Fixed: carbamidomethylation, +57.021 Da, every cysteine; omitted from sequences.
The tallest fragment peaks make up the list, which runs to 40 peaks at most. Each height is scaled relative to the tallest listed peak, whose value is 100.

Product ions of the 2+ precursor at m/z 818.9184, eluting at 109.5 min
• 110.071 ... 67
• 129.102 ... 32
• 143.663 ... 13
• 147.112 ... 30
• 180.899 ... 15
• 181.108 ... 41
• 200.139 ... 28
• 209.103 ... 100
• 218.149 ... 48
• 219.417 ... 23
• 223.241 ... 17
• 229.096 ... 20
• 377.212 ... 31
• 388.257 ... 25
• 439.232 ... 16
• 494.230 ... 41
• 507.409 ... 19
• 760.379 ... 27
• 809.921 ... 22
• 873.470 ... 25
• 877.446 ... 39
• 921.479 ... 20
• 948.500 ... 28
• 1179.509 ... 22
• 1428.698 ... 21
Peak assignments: y1 +K (147.11) | y2 +A (218.15) | y4 +GI (388.26) | y8 (760.38) | y9 +I (873.47) | b2 +HA (209.10) | b5 +GDL (494.23) | b9 (877.45) | b9(2+) (439.23) | b10 +A (948.50) | y1-18 (129.10) | y2-18 (200.14) | a2 (181.11) | precursor-18(2+) (809.92) | immonium H (110.07)
Putative peptide: HAGDLGNVIAGEDGIAK (99%)
Modified residues: none; Formula: C69H113N21O25; Calculated mass: 1635.8216 Da; Explained intensity: 74%; Taxon: Physcomitrium patens; Neutral mass: 1635.822 Da

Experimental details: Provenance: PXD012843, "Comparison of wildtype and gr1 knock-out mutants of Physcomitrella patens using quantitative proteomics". In terms of species, the sample is from Physcomitrium patens. The sample: material: protonema; treatment: low light; mixed genotypes: wild type background (plastid roGFP2 sensor line) and gr1 knockout. Digest: trypsin. Mass spectrometer: Q Exactive. Fragmentation method: HCD.